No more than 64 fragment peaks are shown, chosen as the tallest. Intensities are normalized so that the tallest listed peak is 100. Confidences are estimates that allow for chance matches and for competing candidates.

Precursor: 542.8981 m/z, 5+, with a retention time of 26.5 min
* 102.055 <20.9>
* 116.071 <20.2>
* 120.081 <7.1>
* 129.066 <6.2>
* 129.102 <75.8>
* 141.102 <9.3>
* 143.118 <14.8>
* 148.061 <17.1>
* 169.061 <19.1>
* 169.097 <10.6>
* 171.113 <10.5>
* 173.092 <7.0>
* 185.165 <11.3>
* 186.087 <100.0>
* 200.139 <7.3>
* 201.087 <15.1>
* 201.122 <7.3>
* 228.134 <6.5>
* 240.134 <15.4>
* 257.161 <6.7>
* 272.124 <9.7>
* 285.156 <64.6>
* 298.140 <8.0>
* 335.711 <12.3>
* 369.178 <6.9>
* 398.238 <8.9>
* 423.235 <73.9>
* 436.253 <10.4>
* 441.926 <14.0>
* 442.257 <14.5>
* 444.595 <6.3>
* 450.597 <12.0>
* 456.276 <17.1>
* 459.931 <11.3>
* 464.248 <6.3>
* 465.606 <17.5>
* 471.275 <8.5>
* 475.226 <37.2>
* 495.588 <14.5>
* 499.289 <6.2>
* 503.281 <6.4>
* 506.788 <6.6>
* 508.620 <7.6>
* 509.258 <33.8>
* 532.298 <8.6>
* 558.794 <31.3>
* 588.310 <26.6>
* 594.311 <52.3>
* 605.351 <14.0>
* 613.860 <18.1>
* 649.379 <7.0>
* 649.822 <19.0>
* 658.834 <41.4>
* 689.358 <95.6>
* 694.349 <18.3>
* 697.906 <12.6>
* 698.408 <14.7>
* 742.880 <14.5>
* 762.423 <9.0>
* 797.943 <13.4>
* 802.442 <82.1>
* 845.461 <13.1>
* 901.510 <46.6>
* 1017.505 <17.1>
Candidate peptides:
#1 KQVKKEVKEEPAEAVGDWRKNIE (prob. 90%)
Molecular formula: C119H196N34O38; Calculated monoisotopic mass: 2709.4450 Da; Precursor error: +3.4 ppm; Intensity explained: 43%; Precursor neutral mass: 2709.454 Da
Assignments: 148.06 [y1] | 503.28 [y4] | 845.46 [y6] | 423.24 [y6^2] | 1017.51 [y8] | 509.26 [y8^2] | 558.79 [y9^2] | 594.31 [y10^2] | 658.83 [y11^2] | 694.35 [y12^2] | 742.88 [y13^2] | 495.59 [y13^3] | 257.16 [b2] | 613.86 [b10^2] | 441.93 [b11^3] | 697.91 [b12^2] | 465.61 [b12^3] | 762.42 [b13^2] | 508.62 [b13^3] | 797.94 [b14^2] | 532.30 [b14^3] | 649.82 [y11-H2O^2] | 240.13 [b2-NH3] | 120.08 [b2-H2O^2] | 605.35 [b10-NH3^2] | 228.13 [internal-AVG] | 272.12 [internal-AEA] | 298.14 [internal-EPA] | 369.18 [internal-PAEA] | 102.06 [imm. E] | 442.26 [b11^3 13C] | 698.41 [b12^2 13C]

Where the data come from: Origin (species): Siniperca chuatsi. Experimental condition: material: fermented fish (Chouguiyu); treatment: spontaneous fermentation; time: 8 days fermentation; extract: peptide extract (0.01 M HCl, ethanol deproteinised). The peptides were not produced by a protease digestion step. Mass spectrometer Q Exactive HF, fragmentation HCD.